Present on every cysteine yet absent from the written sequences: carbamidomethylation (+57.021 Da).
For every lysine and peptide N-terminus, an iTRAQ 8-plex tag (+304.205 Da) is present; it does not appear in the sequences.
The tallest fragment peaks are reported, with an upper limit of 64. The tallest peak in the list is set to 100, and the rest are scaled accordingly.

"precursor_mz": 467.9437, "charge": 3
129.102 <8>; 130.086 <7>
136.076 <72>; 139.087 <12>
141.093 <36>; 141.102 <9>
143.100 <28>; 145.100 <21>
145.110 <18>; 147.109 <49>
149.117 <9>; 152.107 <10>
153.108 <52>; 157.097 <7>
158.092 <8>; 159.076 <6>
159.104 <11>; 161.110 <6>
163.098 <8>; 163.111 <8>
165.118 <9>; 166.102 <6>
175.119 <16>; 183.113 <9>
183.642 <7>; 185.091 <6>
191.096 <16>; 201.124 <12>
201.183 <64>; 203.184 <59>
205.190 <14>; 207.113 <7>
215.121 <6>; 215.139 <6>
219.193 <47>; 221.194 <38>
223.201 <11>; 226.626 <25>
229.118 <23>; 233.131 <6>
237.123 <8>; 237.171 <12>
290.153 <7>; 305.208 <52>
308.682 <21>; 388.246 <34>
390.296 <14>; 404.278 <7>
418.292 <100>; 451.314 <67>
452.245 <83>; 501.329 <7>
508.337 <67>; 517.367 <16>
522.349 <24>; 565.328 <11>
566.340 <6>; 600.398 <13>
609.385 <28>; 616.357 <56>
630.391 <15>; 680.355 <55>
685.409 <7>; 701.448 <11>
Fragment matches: 451.314 (y1), 508.337 (y2), 609.385 (y3), 452.245 (b1), 565.328 (b2), 680.355 (b3), 501.329 (b2-CH4SO), 616.357 (b3-CH4SO), 305.208 (tag ion)
Leading candidate: M[+15.9949]LDLTGK
ID confidence: 99%
Other contenders: none found
Modified residues: oxidation on M1
Monoisotopic mass: 1400.8159 Da
Explained intensity: 29%
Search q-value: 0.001
Precursor neutral mass: 1400.809 Da
Order not shown by the fragments: none

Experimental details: Material from Microcystis aeruginosa was analysed. Experimental condition: strain: FACHB-905; material: cells; medium: BG-11 with varied phosphorus; time: 7 days; mixed conditions: phosphorus 5.4 mg/L (2 replicates), 0.054 mg/L (3 replicates), 0 mg/L (3 replicates); fraction: SCX fraction 7. Protein digestion was performed with trypsin. Acquisition details: instrument Q Exactive HF, fragmentation HCD.